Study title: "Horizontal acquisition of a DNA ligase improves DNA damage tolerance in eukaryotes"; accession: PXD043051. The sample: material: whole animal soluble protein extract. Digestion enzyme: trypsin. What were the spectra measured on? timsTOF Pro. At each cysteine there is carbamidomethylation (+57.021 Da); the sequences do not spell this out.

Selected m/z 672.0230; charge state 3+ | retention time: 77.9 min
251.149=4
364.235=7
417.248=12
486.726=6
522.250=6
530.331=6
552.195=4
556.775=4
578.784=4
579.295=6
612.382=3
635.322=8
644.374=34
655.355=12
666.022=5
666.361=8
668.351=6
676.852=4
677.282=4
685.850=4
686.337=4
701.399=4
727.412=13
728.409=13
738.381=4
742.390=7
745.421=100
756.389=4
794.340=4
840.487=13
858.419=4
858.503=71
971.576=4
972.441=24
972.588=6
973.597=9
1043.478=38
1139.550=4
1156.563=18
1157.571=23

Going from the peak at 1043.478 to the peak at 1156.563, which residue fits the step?
The gap equals 113.085 and corresponds to leucine or isoleucine (L/I), which has a residue mass of 113.084.

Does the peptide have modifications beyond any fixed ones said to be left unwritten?
The answer is no.

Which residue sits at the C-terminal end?
Arginine, symbol R.

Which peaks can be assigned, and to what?
417.248 [y3 +LER], 530.331 [y4 +I], 644.374 [y5 +N], 745.421 [y6 +T], 858.503 [y7 +L], 971.576 [y8 +L], 251.149 [b2 +IH], 364.235 [b3 +L], 655.355 [b5 +QY], 742.390 [b6 +S], 972.441 [b8 +DD], 486.726 [b8^2+], 1043.478 [b9 +A], 522.250 [b9^2+], 1156.563 [b10 +L], 578.784 [b10^2+], 635.322 [b11^2+ +L], 685.850 [b12^2+ +T], 727.412 [y6-H2O], 840.487 [y7-H2O], 1139.550 [b10-NH3], 676.852 [b12-H2O^2+], 666.022 [prec-H2O^3+], 666.361 [prec-H2O^3+ isotope], 1157.571 [b10 isotope]

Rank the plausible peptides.
IHLQYSDDALLTNILER
ID confidence: 0.99